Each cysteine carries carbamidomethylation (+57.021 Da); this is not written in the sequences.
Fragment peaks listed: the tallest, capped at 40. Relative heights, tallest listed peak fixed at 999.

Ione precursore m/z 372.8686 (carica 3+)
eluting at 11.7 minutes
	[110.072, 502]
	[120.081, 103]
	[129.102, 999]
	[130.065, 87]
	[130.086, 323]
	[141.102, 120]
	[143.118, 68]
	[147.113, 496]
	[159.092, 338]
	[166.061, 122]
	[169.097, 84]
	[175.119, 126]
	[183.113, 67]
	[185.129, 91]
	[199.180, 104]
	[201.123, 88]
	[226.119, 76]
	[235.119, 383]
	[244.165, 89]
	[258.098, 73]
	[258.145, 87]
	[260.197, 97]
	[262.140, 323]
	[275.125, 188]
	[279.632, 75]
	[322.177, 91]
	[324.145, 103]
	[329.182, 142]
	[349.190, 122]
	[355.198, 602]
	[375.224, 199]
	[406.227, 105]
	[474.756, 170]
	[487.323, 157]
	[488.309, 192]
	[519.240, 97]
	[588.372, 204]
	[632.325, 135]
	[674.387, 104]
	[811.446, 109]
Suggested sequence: APHHWLLDK
Certainty: secure
PTMs: none
Monoisotopic mass: 1115.5876 Da
Intensity explained: 65%
Bonds covered: 8 of 8
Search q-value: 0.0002
Species: Saccharomyces cerevisiae
Measured neutral mass: 1115.584 Da
Cleavage: one end was not made by the enzyme
Ion assignments: 147.113 [y1], 262.140 [y2], 375.224 [y3], 488.309 [y4], 674.387 [y5], 811.446 [y6], 406.227 [y6++], 474.756 [y7++], 349.190 [y8+++], 169.097 [b2], 129.102 [y1-H2O], 130.086 [y1-NH3], 329.182 [y5-NH3++], 141.102 [a2], 235.119 [internal-PH], 275.125 [internal-HH], 324.145 [internal-HW], 110.072 [immonium H], 159.092 [immonium W]

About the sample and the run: The sample was obtained from Saccharomyces cerevisiae. The study asks how glucose availability, via the Ras-cAMP-PKA pathway, regulates histone H3K4 trimethylation through phosphorylation of the demethylase Jhd2 by the PKA subunit Tpk2. Affinity purification-mass spectrometry of tagged Jhd2 and Tpk2 from yeast was used to find interacting proteins and to map Jhd2 phosphorylation sites (S321, S340). Yeast grown in YPD to OD600 1.0; bead-beater lysis; anti-FLAG or IgG bead pull-down of tagged bait; on-bead reduction, alkylation, trypsin digestion; C18 desalting; nanoLC (PepMap C18, 70 min gradient) on Q Exactive HF, DDA; Proteome Discoverer search with phosphosites. The sample: material: affinity-purified protein complexes from cell lysate; medium: YPD rich medium; time: grown to OD600 1.0; extract: anti-FLAG or IgG bead affinity purification, on-bead trypsin digest. The proteins had been digested by trypsin. Instrument: Q Exactive HF, HCD.